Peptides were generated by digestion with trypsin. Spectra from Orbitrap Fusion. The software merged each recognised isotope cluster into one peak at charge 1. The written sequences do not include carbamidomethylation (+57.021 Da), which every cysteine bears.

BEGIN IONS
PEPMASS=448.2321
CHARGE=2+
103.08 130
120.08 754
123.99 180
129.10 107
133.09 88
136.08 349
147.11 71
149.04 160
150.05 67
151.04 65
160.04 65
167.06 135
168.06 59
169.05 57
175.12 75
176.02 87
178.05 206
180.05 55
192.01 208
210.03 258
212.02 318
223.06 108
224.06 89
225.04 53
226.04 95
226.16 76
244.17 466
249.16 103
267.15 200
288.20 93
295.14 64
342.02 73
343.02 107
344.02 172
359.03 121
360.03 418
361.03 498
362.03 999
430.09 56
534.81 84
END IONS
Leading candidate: FFEIDPK - fairly confident
Mods: none; Elemental formula: C44H62N8O12; Bond coverage: 3 of 6; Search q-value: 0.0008; Measured neutral mass: 894.450 Da; Order taken from the database: E3-D5
Peak identities:
mz,ion
120.08,imm. F
244.17,y2+
267.15,a2+
129.10,y1-H2O+
226.16,y2-H2O+
147.11,y1+
295.14,b2+